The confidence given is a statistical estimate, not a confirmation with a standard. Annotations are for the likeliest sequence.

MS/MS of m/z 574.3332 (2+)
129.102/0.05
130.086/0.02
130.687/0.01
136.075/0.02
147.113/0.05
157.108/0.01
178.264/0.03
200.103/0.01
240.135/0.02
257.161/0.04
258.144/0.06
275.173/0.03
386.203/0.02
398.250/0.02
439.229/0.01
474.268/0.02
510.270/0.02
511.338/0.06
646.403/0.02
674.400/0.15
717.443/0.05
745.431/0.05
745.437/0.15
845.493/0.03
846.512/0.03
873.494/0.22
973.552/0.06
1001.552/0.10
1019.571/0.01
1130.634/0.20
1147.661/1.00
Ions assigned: 147.113 is y1 +K, 275.173 is y2 +Q, 474.268 is y4 +AQ, 398.250 is b3 +RQL, 511.338 is b4 +L, 674.400 is b5 +Y, 745.437 is b6 +A, 873.494 is b7 +Q, 1001.552 is b8 +Q, 129.102 is y1-H2O, 130.086 is y1-NH3, 257.161 is y2-H2O, 258.144 is y2-NH3, 386.203 is y3-NH3, 646.403 is a5, 717.443 is a6, 1147.661 is parent, 136.075 is imm Y
Top hit: RQLLYAQQK
How sure: 99%
PTMs: none | Calculated mass: 1146.6509 Da | Precursor mass error: +0.8 ppm | Intensity explained: 81% | Bond coverage: 6 of 8 | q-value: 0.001 | Source protein: Ciz1 zinc finger protein, isoform A (Ciz1, Q9VT61) | Protein positions: 239-247 | Species: Drosophila melanogaster | Measured neutral mass: 1146.652 Da | Residues the ladder does not order: R1-L3

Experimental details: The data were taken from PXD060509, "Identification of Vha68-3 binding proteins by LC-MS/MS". The sample material stems from Drosophila melanogaster. The study identifies proteins that bind Vha68-3 in Drosophila S2 cells. HA-tagged Vha68-3 was expressed and immunoprecipitated with anti-HA beads, and bound proteins were identified by label-free LC-MS/MS and compared with a control immunoprecipitation. Enzymatic digestion was performed using trypsin. The instrument in this experiment was Orbitrap Fusion Lumos. The peak lists were processed by MaxQuant, which moves fragments of known charge to their 1+ m/z.